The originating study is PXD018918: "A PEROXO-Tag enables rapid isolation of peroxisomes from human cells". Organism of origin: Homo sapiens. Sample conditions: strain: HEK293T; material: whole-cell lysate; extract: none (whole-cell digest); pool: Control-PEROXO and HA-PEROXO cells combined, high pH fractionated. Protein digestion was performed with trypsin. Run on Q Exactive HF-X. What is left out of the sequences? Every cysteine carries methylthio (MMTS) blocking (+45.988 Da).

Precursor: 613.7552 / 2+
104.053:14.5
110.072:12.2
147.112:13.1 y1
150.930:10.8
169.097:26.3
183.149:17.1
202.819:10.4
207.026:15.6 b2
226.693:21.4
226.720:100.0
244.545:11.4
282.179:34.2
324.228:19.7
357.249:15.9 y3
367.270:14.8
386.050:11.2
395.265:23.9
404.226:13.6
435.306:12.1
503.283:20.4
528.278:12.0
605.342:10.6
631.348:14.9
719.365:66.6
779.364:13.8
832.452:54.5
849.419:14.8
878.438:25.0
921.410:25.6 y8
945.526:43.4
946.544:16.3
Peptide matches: {"CGVCNEATPIK": "fairly high, 90%"}
Molecular formula: C48H83N13O16S4
Calculated mass: 1225.4964 Da
Bonds covered: 4 of 10
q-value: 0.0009
Organism: Homo sapiens
Order not shown by the fragments: C1-G2, C4-T8, P9-I10